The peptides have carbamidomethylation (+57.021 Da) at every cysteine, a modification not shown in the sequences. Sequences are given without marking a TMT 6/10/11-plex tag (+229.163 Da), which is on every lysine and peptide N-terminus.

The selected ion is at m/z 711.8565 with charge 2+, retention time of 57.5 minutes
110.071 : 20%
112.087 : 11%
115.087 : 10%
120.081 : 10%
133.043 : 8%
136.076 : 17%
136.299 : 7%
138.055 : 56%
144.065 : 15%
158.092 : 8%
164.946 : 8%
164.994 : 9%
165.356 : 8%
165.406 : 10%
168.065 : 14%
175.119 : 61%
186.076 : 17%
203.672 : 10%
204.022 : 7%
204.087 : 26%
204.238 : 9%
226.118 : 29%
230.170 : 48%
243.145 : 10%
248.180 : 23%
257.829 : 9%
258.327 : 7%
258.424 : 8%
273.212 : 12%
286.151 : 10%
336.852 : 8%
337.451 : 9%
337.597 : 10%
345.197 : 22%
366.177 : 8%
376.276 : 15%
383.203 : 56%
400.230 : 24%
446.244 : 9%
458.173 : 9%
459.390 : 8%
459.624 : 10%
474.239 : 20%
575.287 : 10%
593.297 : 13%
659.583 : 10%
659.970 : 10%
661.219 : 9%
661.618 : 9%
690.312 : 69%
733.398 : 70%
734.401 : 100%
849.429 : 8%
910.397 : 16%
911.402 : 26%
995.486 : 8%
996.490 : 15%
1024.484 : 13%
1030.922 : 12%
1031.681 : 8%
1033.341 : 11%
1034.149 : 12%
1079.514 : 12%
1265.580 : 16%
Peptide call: DETN(+0.98)YGIPQR, probability 0.99
Chemical formula: C58[13C]4H96N15[15N]O22 | Calculated monoisotopic mass: 1421.6990 Da | Matched intensity: 39% | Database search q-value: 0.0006 | Protein match: Small ribosomal subunit protein RACK1 (Rack1, P68040) | Neutral mass: 1421.698 Da | Residues whose order the peaks leave open: Y5-G6, P8-Q9
Interpreted peaks:
733.398	y6
690.312	b4
175.119	y1
383.203	y3-NH3
230.170	whole tag
400.230	y3
345.197	b1
474.239	b2
136.076	Y immonium
910.397	b6
112.087	R-NH3 immonium
575.287	b3
286.151	y2-NH3
446.244	a2
158.092	y1-NH3

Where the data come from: Source species: Mus musculus. Conditions of this sample: material: primary lung fibroblasts; tmt channels: control, hypoosmotic, hyperosmotic, low temperature, high temperature (duplicates) mixed in one run. Proteolysis was carried out with trypsin. Instrument: Q Exactive, HCD.